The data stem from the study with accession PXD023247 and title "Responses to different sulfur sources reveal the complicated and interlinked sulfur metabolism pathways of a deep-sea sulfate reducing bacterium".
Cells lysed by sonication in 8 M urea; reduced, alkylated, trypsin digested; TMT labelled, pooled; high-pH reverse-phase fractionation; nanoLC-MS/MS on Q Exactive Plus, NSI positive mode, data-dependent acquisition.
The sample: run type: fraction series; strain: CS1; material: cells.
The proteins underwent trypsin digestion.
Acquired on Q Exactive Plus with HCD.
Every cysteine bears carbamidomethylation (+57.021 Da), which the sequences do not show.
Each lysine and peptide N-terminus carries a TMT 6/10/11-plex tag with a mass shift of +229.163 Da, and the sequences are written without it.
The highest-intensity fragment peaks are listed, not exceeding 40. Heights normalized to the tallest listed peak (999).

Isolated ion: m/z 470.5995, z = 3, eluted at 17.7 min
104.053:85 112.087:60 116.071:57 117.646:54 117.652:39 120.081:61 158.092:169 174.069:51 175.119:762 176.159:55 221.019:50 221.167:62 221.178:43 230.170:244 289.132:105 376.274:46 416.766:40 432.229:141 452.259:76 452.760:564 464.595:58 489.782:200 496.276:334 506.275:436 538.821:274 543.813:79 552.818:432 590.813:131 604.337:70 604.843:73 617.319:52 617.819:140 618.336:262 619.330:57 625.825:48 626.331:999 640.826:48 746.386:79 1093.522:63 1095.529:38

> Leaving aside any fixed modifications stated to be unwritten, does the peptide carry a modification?
Modifications to report: none.

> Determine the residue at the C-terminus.
R (arginine).

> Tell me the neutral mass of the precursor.
Taking the proton mass 1.00728 off the m/z and then multiplying by 3 gives 1408.777 Da.

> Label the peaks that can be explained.
175.119: y1
506.275: y4
489.782: y6^2+
432.229: b2
452.760: b4^2+
496.276: b5^2+
552.818: b6^2+
618.336: b7^2+
158.092: y1-NH3
289.132: y2-NH3
543.813: b6-H2O^2+
464.595: prec-H2O^3+
104.053: immonium M
112.087: immonium R-NH3
230.170: intact tag

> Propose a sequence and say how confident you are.
* SDKDSLMR (very strong, 99%)

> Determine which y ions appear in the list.
y1, y4 and y6.

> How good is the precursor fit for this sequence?
The mass error is +1.2 ppm, as the calculated m/z is 470.5989.

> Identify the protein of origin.
Methyl-accepting chemotaxis protein (E8L03_11560, A0ABX6NH34), residues 492 to 499.

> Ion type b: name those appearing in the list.
b2, b4, b5, b6 and b7.